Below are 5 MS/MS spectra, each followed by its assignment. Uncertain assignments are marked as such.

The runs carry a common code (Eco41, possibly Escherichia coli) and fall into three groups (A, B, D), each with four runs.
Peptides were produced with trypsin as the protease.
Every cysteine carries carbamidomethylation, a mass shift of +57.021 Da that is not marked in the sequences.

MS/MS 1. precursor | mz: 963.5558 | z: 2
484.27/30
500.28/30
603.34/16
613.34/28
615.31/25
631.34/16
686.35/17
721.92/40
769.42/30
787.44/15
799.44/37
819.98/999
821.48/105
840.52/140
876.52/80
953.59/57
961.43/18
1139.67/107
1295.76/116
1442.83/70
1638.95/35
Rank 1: SSIPVFGVDALPEALALVK, more likely than not, 80% / TSVPVFGVDALPEALALVK, less likely, 10%
Assignments (best match): {"819.98": "y(16)²⁺", "840.52": "y(8)", "1295.76": "y(13)", "1139.67": "y(11)", "876.52": "y(17)²⁺", "1442.83": "y(14)", "953.59": "y(9)", "721.92": "y(14)²⁺", "1638.95": "y(16)", "769.42": "b(8)-H2O", "484.27": "b(5)", "613.34": "b(6)-H2O", "615.31": "int. PVFGVD", "631.34": "b(6)", "787.44": "b(8)"}

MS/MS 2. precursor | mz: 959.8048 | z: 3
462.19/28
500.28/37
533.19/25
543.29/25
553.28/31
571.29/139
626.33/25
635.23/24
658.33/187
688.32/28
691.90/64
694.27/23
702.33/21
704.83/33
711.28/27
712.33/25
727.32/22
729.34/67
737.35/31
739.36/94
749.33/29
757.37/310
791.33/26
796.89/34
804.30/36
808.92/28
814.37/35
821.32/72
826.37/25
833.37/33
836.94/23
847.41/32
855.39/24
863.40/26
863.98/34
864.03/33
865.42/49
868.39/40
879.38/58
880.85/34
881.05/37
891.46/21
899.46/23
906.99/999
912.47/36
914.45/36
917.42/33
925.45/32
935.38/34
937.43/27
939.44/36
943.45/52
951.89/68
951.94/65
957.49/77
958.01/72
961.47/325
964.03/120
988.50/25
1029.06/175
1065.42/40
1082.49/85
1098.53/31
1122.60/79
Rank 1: ENFDEWMIPVYAPAPFIPVRGEGSR, about even, 60%
Assignments: {"906.99": "y(17)²⁺", "1029.06": "y(19)²⁺", "821.32": "b(6)", "1065.42": "b(8)", "808.92": "y(15)²⁺", "635.23": "b(5)"}

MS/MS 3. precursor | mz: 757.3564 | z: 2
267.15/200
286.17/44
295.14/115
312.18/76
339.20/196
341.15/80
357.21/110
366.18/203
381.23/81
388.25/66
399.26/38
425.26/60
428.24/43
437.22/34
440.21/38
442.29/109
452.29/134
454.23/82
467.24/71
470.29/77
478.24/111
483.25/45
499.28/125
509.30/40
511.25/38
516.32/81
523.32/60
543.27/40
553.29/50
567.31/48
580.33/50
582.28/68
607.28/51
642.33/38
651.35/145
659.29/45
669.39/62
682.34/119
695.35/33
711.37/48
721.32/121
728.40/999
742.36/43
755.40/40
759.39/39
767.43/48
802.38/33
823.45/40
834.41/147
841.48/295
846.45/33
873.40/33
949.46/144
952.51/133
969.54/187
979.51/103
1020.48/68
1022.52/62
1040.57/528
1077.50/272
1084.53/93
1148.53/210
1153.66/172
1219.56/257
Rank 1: FFAAGADLNEMAEK, almost certain, 99%
Monoisotopic mass: 1512.6919 Da
Precursor error: +4.2 ppm
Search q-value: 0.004
Assignments: {"1077.50": "y(10)", "1219.56": "y(12)", "1148.53": "y(11)", "366.18": "b(3)", "267.15": "a(2)", "834.41": "y(7)", "721.32": "y(6)", "295.14": "b(2)", "478.24": "y(4)", "1020.48": "y(9)", "607.28": "y(5)", "437.22": "b(4)"}

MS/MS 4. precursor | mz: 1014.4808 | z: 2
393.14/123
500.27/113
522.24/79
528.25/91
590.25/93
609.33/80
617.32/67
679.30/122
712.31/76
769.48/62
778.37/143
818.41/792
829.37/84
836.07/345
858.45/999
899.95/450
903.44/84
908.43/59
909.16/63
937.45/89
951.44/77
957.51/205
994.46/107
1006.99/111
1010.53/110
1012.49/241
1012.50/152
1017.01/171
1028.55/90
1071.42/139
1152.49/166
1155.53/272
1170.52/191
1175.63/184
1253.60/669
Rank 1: DNYPFDTFAVPMEQVVR, highly likely, 90%
Monoisotopic mass: 2026.9459 Da
Precursor error: +0.6 ppm
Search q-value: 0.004
Assignments: {"858.45": "y(7)", "818.41": "y(14)²⁺", "899.95": "y(15)²⁺", "957.51": "y(8)", "1170.52": "b(10)", "1175.63": "y(10)", "1152.49": "b(10)-H2O", "393.14": "b(3)", "679.30": "int. PFDTFA", "1010.53": "y(9)-H2O", "1028.55": "y(9)", "522.24": "int. NYPF"}

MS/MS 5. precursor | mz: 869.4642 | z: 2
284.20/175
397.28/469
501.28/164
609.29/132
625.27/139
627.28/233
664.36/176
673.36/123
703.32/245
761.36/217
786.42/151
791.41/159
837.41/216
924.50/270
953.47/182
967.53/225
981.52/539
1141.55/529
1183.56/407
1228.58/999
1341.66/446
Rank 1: GLILLSCGPYYNVLR, highly likely, 90%
Monoisotopic mass: 1736.9284 Da
Precursor error: -8.3 ppm
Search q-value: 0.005
Assignments: {"1228.58": "y(10)", "981.52": "y(8)", "1141.55": "y(9)", "397.28": "b(4)", "1341.66": "y(11)", "924.50": "y(7)", "284.20": "b(3)"}